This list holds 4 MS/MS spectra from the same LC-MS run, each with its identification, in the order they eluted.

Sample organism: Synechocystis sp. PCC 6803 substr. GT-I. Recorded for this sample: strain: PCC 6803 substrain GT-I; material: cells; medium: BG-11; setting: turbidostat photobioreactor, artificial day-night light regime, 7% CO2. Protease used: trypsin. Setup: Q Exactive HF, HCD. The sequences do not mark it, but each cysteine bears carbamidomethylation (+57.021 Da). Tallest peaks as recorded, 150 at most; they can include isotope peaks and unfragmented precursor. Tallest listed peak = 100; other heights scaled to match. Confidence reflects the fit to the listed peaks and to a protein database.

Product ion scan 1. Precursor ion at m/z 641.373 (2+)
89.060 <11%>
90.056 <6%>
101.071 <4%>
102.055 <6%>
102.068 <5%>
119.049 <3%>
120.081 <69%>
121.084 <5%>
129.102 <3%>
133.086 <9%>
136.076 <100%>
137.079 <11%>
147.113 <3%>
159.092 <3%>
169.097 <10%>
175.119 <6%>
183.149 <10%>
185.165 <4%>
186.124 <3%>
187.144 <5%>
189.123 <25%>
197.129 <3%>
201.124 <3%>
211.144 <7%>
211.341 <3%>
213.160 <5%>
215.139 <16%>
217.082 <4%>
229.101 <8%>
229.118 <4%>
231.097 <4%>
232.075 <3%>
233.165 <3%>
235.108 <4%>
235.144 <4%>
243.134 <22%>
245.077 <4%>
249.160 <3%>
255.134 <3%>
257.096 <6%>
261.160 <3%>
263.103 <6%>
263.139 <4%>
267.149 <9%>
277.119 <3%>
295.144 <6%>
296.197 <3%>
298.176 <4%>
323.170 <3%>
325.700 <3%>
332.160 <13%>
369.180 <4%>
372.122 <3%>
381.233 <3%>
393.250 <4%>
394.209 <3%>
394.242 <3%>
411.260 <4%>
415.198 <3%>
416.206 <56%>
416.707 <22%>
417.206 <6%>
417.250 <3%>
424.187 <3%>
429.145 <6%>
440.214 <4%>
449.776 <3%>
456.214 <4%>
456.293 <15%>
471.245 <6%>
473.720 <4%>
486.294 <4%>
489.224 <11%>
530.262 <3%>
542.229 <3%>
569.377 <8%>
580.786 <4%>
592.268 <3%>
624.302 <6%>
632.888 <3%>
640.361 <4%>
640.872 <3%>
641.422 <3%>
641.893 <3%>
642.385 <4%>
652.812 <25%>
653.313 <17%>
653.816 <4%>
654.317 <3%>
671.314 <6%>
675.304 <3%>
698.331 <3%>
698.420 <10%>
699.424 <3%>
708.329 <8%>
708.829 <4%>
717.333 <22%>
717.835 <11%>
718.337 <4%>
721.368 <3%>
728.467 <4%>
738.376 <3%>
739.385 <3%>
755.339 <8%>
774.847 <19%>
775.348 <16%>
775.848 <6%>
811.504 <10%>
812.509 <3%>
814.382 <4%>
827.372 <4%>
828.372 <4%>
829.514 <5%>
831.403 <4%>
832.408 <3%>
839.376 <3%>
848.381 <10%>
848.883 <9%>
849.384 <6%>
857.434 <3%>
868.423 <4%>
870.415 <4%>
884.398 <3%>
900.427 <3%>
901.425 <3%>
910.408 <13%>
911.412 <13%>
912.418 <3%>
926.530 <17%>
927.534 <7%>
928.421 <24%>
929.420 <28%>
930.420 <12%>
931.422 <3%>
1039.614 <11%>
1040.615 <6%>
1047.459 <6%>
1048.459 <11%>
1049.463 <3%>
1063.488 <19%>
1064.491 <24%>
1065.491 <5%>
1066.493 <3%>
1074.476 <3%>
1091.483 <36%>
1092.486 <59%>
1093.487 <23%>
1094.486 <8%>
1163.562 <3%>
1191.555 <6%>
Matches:
#1 LEIDLEIPLAR 90%
Calculated mass: 1280.7340 Da
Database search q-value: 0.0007
Matched peaks: y1 (175.119) | y4 (456.293) | y5 (569.377) | y6 (698.420) | y7 (811.504) | y8 (926.530) | y9 (1039.614) | b2 (243.134) | b4 (471.245) | a2 (215.139) | imm. E (102.055) | y6 13C (699.424) | y7 13C (812.509) | y8 13C (927.534) | y9 13C (1040.615)

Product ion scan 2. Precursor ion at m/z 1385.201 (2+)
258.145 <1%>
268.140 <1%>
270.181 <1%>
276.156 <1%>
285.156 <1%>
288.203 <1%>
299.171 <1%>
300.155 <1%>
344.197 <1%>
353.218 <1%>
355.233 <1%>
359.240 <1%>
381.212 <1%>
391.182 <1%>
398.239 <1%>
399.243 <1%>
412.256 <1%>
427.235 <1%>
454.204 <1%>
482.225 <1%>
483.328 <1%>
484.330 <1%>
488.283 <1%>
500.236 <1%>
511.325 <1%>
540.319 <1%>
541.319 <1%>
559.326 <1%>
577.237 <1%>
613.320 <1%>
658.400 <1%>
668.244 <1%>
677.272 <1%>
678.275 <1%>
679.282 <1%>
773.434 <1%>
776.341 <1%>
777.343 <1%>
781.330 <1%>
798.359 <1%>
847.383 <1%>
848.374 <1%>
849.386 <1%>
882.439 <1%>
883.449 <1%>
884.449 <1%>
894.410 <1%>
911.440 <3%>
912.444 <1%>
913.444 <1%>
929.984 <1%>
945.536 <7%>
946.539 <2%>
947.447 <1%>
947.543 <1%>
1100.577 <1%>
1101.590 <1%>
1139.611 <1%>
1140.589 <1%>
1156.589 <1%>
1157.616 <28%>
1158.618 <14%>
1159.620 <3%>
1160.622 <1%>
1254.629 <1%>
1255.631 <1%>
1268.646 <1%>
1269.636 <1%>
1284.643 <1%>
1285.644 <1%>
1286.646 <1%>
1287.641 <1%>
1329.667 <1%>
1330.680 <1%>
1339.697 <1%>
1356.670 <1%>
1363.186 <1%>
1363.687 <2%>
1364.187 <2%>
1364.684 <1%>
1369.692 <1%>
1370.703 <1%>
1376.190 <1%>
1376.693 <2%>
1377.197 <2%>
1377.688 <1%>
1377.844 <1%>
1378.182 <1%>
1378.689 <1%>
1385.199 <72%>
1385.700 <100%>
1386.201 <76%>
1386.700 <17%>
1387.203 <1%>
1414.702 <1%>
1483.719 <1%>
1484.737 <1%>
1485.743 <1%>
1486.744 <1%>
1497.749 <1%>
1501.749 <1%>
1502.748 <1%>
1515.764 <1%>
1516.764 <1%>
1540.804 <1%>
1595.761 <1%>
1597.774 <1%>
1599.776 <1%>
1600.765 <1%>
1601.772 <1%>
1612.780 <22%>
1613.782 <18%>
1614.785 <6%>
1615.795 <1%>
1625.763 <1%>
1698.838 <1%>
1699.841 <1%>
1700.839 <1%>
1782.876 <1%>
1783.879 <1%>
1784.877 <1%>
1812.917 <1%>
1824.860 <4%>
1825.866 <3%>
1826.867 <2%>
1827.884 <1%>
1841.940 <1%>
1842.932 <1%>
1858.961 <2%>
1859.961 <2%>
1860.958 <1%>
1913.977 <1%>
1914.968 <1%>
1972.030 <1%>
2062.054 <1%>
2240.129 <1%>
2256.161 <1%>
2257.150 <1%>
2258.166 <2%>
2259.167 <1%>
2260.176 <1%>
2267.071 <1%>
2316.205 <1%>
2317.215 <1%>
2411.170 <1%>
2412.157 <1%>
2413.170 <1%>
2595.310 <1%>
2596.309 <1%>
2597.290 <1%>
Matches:
#1 [Gln->pyro-Glu]-QRGECALIPFLTAGDPDLATTAEALR 90%
Calculated mass: 2768.3803 Da
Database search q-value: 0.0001
Matched peaks: y2 (288.203) | y3 (359.240) | y4 (488.283) | y9 (945.536) | y11 (1157.616) | y13 (1329.667) | y15 (1501.749) | y18 (1858.961) | y18^2 (929.984) | y19 (1972.030) | y22 (2316.205) | b2 (268.140) | b4 (454.204) | b7 (798.359) | b8 (911.440) | b11 (1268.646) | b12 (1369.692) | b14 (1497.749) | b15 (1612.780) | b17 (1824.860) | b23 (2411.170) | y11-H2O (1139.611) | y11-NH3 (1140.589) | y12-H2O (1254.629) | y18-NH3 (1841.940) | b6-NH3 (668.244) | b7-NH3 (781.330) | b8-NH3 (894.410) | b15-NH3 (1595.761) | a8 (883.449) | parent-H2O^2 (1376.190) | parent^2 (1385.199) | internal DLA (300.155) | a8 13C (884.449) | b8 13C (912.444) | b8 13C2 (913.444) | y9 13C (946.539) | y9 13C2 (947.543) | y11 13C (1158.618) | y11 13C2 (1159.620) | y11 13C3 (1160.622) | y12-H2O 13C (1255.631) | y13 13C (1330.680) | b12 13C (1370.703) | parent-H2O^2 13C (1376.693) | parent-H2O^2 13C2 (1377.197) | parent-H2O^2 13C3 (1377.688) | parent^2 13C (1385.700) | parent^2 13C2 (1386.201) | parent^2 13C3 (1386.700) | y15 13C (1502.748) | b15 13C (1613.782) | b15 13C2 (1614.785) | b15 13C3 (1615.795) | b17 13C (1825.866) | b17 13C2 (1826.867) | b17 13C3 (1827.884) | y18-NH3 13C (1842.932) | y18 13C (1859.961) | y18 13C2 (1860.958) | y22 13C (2317.215) | b23 13C (2412.157) | b23 13C2 (2413.170)

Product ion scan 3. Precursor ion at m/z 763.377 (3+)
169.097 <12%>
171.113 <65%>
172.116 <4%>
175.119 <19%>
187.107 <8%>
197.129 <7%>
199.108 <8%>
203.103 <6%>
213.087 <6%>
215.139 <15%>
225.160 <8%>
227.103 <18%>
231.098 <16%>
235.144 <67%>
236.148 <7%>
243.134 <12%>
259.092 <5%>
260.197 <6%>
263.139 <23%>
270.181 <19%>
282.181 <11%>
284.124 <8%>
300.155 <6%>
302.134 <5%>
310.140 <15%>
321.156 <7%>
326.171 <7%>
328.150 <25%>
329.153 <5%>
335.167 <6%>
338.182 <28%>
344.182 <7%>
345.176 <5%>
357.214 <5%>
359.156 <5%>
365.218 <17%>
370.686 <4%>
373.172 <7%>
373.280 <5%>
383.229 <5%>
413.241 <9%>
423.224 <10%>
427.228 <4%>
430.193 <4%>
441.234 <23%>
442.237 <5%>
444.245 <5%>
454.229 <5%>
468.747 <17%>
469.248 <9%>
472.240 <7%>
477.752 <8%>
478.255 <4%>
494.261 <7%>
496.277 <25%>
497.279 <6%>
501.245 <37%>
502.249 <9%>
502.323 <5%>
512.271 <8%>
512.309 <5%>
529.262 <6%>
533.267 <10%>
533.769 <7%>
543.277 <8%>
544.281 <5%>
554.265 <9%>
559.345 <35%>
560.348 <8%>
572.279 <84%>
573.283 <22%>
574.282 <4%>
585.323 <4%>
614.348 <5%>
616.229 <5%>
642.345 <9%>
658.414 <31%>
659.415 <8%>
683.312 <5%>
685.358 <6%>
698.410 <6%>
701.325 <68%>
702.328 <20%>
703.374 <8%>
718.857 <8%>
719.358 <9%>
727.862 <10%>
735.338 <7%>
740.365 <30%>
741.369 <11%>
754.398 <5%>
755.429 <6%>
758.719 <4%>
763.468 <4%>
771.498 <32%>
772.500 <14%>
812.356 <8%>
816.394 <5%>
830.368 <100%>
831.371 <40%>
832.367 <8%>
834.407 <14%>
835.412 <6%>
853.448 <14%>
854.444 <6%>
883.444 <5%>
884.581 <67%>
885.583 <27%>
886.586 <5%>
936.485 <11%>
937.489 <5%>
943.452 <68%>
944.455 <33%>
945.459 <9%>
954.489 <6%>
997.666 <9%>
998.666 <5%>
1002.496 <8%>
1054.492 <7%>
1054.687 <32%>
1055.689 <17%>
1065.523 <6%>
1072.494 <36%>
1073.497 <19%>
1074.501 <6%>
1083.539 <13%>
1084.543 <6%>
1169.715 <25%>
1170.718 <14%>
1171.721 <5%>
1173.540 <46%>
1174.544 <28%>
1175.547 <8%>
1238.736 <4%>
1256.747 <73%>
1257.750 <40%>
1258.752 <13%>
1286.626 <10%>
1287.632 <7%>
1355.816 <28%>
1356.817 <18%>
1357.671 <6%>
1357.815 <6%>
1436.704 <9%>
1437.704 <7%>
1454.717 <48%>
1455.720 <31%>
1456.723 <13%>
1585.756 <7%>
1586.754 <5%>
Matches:
#1 YVPETLMPALTELEEAYYR 99%
Calculated mass: 2287.1082 Da
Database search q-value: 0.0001
Matched peaks: y1 (175.119) | y2 (338.182) | y3 (501.245) | y4 (572.279) | y5 (701.325) | y6 (830.368) | y7 (943.452) | y8 (1072.494) | y9 (1173.540) | y10 (1286.626) | y11 (1357.671) | y12 (1454.717) | y12^2 (727.862) | y13 (1585.756) | b2 (263.139) | b7 (834.407) | b9 (1002.496) | y2-NH3 (321.156) | y5-H2O (683.312) | y6-H2O (812.356) | y8-H2O (1054.492) | y12-H2O (1436.704) | y12-H2O^2 (718.857) | b6-H2O (685.358) | b7-H2O (816.394) | a2 (235.144) | internal PA (169.097) | internal VP (197.129) | internal PE-CO (199.108) | internal ET-CO (203.103) | internal ET-H2O (213.087) | internal TL (215.139) | internal PE (227.103) | internal ET (231.098) | internal EL (243.134) | internal EE (259.092) | internal PAL (282.181) | internal PET-H2O (310.140) | internal VPE (326.171) | internal PET (328.150) | internal ETL (344.182) | internal PALT (383.229) | internal PETL (441.234) | internal PALTE (512.271) | a2 13C (236.148) | internal PET 13C (329.153) | internal PETL 13C (442.237) | y3 13C (502.249) | y4 13C (573.283) | y4 13C2 (574.282) | y5 13C (702.328) | y12-H2O^2 13C (719.358) | y6 13C (831.371) | y6 13C2 (832.367) | b7 13C (835.412) | y7 13C (944.455) | y7 13C2 (945.459) | y8 13C (1073.497) | y8 13C2 (1074.501) | y9 13C (1174.544) | y9 13C2 (1175.547) | y10 13C (1287.632) | y12-H2O 13C (1437.704) | y12 13C (1455.720) | y12 13C2 (1456.723) | y13 13C (1586.754)
Probably co-isolated: AVVSDGILLVGELLK [z=2] - b2 (171.113) | y2 (260.197) | b3 (270.181) | b4 (357.214) | y3 (373.280) | b5 (472.240) | y4 (502.323) | b6 (529.262) | y5 (559.345) | b7 (642.345) | y6 (658.414) | b8 (755.429) | y7 (771.498) | y8 (884.581) | y9 (997.666) | y10 (1054.687) | y11 (1169.715) | y12 (1256.747) | y13 (1355.816)

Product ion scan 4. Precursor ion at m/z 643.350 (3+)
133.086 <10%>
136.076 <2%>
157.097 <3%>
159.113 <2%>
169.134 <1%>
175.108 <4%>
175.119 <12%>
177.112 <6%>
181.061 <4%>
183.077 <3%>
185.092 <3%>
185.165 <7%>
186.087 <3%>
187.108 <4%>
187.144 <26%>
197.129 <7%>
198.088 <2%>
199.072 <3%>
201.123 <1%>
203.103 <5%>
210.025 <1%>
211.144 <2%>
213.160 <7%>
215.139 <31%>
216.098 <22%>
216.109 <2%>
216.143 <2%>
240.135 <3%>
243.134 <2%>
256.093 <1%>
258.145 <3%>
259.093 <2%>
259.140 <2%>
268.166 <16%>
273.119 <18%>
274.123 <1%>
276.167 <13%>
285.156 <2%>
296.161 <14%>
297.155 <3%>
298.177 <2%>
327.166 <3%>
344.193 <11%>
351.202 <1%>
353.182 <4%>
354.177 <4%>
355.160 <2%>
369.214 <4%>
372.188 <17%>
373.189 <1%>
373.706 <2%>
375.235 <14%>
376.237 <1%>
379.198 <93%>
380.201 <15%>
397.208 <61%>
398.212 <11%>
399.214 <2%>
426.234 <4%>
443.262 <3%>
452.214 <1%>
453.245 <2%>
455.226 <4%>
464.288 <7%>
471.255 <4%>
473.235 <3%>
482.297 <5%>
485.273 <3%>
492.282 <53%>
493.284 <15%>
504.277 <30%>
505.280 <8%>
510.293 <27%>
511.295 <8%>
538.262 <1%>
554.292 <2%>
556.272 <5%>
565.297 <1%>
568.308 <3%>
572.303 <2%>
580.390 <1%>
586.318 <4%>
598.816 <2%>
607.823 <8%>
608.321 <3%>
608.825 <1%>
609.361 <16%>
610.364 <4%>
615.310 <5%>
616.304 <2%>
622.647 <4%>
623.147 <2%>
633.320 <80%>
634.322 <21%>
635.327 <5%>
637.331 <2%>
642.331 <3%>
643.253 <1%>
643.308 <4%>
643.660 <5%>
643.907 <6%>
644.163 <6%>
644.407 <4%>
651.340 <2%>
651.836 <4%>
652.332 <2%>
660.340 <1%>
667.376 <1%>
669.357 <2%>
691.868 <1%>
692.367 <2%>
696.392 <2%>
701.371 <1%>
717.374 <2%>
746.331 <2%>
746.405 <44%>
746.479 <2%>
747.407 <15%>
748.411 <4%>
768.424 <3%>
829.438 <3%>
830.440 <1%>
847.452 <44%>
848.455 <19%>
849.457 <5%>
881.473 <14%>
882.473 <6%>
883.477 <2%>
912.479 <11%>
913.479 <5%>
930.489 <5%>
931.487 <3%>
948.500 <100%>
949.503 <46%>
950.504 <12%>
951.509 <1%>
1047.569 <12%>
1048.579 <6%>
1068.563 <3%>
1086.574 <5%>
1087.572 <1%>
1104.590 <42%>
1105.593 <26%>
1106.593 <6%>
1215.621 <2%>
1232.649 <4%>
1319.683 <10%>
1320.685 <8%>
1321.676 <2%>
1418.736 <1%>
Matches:
#1 [Gln->pyro-Glu]-QAITLVSQGVTTLEEVTR 99%
Calculated mass: 1927.0262 Da
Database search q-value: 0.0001
Matched peaks: y1 (175.119) | y2 (276.167) | y3 (375.235) | y4 (504.277) | y5 (633.320) | y6 (746.405) | y6^2 (373.706) | y7 (847.452) | y8 (948.500) | y9 (1047.569) | y10 (1104.590) | y11 (1232.649) | y12 (1319.683) | y12^2 (660.340) | b2 (183.077) | b3 (296.161) | b4 (397.208) | b5 (510.293) | b6 (609.361) | b7 (696.392) | b9 (881.473) | y2-NH3 (259.140) | y5-H2O (615.310) | y7-H2O (829.438) | y8-H2O (930.489) | y10-H2O (1086.574) | y11-NH3 (1215.621) | y11-H2O^2 (607.823) | y12-H2O^2 (651.340) | y12-NH3^2 (651.836) | y13-NH3^2 (701.371) | b4-H2O (379.198) | b5-H2O (492.282) | a3 (268.166) | a4 (369.214) | a5 (482.297) | internal GV (157.097) | internal VS-CO (159.113) | internal TT-CO (175.108) | internal TT-H2O (185.092) | internal LV-CO (185.165) | internal QG (186.087) | internal VS (187.108) | internal IT-CO (187.144) | internal IT-H2O (197.129) | internal SQ-H2O (198.088) | internal VT (201.123) | internal TT (203.103) | internal LV (213.160) | internal IT (215.139) | internal SQ (216.098) | internal GVT-H2O (240.135) | internal LE (243.134) | internal GVT (258.145) | internal EE (259.093) | internal SQG (273.119) | internal QGV (285.156) | internal VSQG (372.188) | internal IT 13C (216.143) | internal SQG 13C (274.123) | internal VSQG 13C (373.189) | y3 13C (376.237) | b4-H2O 13C (380.201) | b4 13C (398.212) | b4 13C2 (399.214) | b5-H2O 13C (493.284) | y4 13C (505.280) | b5 13C (511.295) | y11-H2O^2 13C (608.321) | y11-H2O^2 13C2 (608.825) | b6 13C (610.364) | y5 13C (634.322) | y5 13C2 (635.327) | y12-NH3^2 13C (652.332) | y6 13C (747.407) | y6 13C2 (748.411) | y7-H2O 13C (830.440) | y7 13C (848.455) | y7 13C2 (849.457) | b9 13C (882.473) | b9 13C2 (883.477) | y8-H2O 13C (931.487) | y8 13C (949.503) | y8 13C2 (950.504) | y8 13C3 (951.509) | y9 13C (1048.579) | y10-H2O 13C (1087.572) | y10 13C (1105.593) | y10 13C2 (1106.593) | y12 13C (1320.685)